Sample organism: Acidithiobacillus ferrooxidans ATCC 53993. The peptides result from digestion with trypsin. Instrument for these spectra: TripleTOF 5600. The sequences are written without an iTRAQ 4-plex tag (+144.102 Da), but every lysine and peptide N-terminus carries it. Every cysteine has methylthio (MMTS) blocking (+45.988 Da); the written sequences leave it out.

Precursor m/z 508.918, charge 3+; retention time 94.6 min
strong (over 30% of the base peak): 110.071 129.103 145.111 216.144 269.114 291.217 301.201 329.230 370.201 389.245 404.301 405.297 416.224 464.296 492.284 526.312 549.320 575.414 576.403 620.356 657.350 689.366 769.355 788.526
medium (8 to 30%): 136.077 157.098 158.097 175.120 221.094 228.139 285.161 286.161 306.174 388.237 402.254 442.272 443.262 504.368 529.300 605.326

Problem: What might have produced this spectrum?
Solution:
#1 ALYGACVMHTIR: firm, 99%

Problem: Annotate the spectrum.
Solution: {"175.120": "y1", "389.245": "y3", "526.312": "y4", "657.350": "y5", "216.144": "b1", "329.230": "b2", "549.320": "b4", "620.356": "b5", "769.355": "b6", "370.201": "y6-NH3²⁺", "464.296": "a3", "221.094": "internal-YG", "110.071": "imm H", "136.077": "imm Y", "145.111": "tag ion"}